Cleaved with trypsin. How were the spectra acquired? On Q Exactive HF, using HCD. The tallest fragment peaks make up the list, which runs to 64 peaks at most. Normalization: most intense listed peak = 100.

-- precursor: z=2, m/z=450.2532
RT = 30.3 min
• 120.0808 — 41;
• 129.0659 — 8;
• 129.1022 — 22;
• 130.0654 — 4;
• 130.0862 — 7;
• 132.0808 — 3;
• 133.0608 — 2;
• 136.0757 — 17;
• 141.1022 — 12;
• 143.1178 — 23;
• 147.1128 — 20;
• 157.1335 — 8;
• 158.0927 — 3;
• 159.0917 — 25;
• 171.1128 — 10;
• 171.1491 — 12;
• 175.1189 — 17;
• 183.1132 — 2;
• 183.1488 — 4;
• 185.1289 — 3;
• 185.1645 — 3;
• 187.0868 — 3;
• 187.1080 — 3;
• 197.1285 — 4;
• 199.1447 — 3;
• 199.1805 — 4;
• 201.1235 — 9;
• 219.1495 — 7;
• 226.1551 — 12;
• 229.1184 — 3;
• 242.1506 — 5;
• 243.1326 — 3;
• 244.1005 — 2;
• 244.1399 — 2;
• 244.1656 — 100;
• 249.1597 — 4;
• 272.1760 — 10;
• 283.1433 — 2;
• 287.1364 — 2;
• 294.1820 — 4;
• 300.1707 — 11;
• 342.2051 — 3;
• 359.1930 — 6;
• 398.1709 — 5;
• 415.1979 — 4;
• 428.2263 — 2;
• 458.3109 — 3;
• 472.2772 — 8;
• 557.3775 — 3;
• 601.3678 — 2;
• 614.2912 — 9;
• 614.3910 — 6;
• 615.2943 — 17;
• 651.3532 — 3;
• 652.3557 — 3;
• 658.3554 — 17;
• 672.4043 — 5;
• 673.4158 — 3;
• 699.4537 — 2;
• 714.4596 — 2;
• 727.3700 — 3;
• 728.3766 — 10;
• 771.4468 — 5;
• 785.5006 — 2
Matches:
1. GALWLDPK | 0.99
Mods: none | Formula: C43H66N10O11 | Error: +0.7 ppm | Bond coverage: 6 of 7 | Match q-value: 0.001
Peak annotations:
147.1128,y1
244.1656,y2
359.1930,y3
472.2772,y4
658.3554,y5
771.4468,y6
129.0659,b2
242.1506,b3
428.2263,b4
129.1022,y1-H2O
130.0862,y1-NH3
226.1551,y2-H2O
415.1979,WLD internal
159.0917,imm. W